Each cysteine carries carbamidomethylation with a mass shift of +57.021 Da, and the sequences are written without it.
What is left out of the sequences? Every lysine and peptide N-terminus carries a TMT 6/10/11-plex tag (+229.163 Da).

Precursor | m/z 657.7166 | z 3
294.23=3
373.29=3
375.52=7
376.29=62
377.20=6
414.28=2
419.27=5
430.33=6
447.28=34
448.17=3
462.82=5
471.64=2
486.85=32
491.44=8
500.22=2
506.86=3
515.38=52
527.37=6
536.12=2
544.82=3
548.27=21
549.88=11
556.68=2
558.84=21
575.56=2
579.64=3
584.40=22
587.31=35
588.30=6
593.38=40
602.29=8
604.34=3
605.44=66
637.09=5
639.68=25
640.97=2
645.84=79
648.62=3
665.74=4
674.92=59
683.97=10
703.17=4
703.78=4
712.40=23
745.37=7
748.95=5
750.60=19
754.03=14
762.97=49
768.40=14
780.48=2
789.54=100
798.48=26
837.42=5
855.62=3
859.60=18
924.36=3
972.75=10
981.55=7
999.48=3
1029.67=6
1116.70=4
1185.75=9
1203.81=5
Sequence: AIIFANLGSSYGTAK
ID confidence: 99%
Modified residues: only the fixed ones | Elemental formula: C85[13C]8H149N19[15N]2O25 | Matched intensity: 74% | Bond coverage: 12 of 14 | Source protein: V-type proton ATPase proteolipid subunit (PAPYR_8582, A0ABQ8UAF8) | Location: 23-37 | Specificity: one end was not made by the enzyme | Order not fixed by the main ion series: A1-I2, F4-A5
Peak labels: y1+ (376.29), y1+ isotope (377.20), b2+ (414.28), y2+ (447.28), y2+ isotope (448.17), b7++ (486.85), y8-H2O++ (491.44), y8++ (500.22), b8++ (515.38), b3+ (527.37), y3+ (548.27), b9-H2O++ (549.88), b9++ (558.84), b10-H2O++ (593.38), y4+ (605.44), b11-H2O++ (674.92), b11++ (683.97), b12++ (712.40), b5+ (745.37), y5-H2O+ (750.60), b13-H2O++ (754.03), b13++ (762.97), y5+ (768.40), b14-H2O++ (789.54), b14++ (798.48), y6-H2O+ (837.42), y6+ (855.62), b6+ (859.60), b7+ (972.75), y8+ (999.48), b8+ (1029.67), b9+ (1116.70), b10-H2O+ (1185.75), b10+ (1203.81)

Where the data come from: Organism of origin: Paratrimastix pyriformis. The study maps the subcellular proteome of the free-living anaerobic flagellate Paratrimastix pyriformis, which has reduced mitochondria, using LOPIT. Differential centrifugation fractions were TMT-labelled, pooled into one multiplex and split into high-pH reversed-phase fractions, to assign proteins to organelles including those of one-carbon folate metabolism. Recorded for this sample: material: cells; tmt channels: differential centrifugation subcellular fractions (LOPIT). Proteolysis: trypsin. For these measurements the instrument was Orbitrap Fusion and fragmentation was done by CID. Low-resolution MS/MS; allow 0.5 m/z on fragment masses.